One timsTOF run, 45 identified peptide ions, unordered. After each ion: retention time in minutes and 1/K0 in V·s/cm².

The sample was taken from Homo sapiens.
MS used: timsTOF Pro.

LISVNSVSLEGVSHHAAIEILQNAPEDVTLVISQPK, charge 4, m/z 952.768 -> 1/K0 1.167, RT 108.4 min
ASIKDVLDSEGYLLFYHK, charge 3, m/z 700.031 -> 1/K0 0.957, RT 101.6 min
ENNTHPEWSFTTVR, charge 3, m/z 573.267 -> 1/K0 0.874, RT 63.4 min
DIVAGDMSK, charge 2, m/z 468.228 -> 1/K0 0.798, RT 41.9 min
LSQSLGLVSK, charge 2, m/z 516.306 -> 1/K0 0.835, RT 52.7 min
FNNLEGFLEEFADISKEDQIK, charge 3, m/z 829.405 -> 1/K0 1.032, RT 111.9 min
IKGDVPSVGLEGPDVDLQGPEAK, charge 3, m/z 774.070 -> 1/K0 0.917, RT 80.2 min
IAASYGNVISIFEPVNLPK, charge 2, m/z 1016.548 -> 1/K0 1.172, RT 107.0 min
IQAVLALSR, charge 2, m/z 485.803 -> 1/K0 0.836, RT 62.5 min
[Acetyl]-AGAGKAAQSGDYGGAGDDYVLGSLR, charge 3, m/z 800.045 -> 1/K0 1.097, RT 94.3 min
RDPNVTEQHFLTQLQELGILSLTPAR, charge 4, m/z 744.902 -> 1/K0 0.965, RT 107.9 min
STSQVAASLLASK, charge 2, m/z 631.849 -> 1/K0 0.910, RT 61.7 min
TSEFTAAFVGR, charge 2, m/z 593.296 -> 1/K0 0.896, RT 68.8 min
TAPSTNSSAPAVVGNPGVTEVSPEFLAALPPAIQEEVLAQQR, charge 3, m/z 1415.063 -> 1/K0 1.219, RT 111.4 min
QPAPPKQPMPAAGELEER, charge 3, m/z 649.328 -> 1/K0 0.858, RT 53.8 min
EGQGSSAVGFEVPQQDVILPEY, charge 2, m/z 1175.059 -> 1/K0 1.273, RT 105.3 min
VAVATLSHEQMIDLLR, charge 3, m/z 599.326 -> 1/K0 0.826, RT 89.0 min
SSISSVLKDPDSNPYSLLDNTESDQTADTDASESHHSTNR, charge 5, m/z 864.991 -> 1/K0 0.974, RT 83.9 min
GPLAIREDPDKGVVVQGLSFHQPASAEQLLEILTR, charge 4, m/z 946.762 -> 1/K0 1.005, RT 106.9 min
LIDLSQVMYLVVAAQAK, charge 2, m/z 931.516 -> 1/K0 1.150, RT 115.8 min
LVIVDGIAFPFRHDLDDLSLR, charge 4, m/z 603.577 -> 1/K0 0.874, RT 105.8 min
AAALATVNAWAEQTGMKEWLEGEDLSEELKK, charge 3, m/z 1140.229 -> 1/K0 1.302, RT 107.2 min
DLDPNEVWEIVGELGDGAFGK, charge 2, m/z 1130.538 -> 1/K0 1.232, RT 118.8 min
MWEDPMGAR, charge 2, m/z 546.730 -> 1/K0 0.842, RT 62.1 min
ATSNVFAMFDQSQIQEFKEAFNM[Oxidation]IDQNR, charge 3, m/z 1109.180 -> 1/K0 1.068, RT 110.7 min
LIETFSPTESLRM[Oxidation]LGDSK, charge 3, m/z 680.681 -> 1/K0 0.927, RT 104.6 min
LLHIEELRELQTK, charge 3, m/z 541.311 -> 1/K0 0.835, RT 69.4 min
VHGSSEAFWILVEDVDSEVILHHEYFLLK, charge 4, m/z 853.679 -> 1/K0 1.046, RT 114.2 min
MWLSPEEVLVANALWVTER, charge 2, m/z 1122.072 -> 1/K0 1.240, RT 116.8 min
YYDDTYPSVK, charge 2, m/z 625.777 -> 1/K0 0.898, RT 51.6 min
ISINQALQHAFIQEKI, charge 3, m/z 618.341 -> 1/K0 0.853, RT 94.4 min
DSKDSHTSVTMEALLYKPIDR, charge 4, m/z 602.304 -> 1/K0 0.910, RT 75.3 min
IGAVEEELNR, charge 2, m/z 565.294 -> 1/K0 0.854, RT 50.0 min
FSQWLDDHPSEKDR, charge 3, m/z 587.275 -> 1/K0 0.825, RT 48.2 min
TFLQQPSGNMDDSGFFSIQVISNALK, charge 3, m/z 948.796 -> 1/K0 1.158, RT 112.4 min
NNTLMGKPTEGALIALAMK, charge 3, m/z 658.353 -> 1/K0 0.933, RT 90.6 min
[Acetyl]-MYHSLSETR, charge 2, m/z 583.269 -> 1/K0 0.898, RT 51.7 min
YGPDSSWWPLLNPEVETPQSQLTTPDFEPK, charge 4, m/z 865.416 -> 1/K0 0.877, RT 87.8 min
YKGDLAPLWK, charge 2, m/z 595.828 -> 1/K0 0.892, RT 63.5 min
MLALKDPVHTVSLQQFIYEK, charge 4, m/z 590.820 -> 1/K0 0.905, RT 93.4 min
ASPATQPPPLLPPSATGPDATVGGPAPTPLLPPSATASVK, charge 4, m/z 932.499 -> 1/K0 1.090, RT 98.5 min
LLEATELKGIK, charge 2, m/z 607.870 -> 1/K0 0.944, RT 58.9 min
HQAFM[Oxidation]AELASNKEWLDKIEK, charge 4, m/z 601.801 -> 1/K0 0.866, RT 75.4 min
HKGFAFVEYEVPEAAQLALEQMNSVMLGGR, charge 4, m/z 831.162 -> 1/K0 1.061, RT 113.4 min
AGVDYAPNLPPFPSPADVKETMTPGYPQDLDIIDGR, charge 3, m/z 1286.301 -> 1/K0 1.203, RT 107.3 min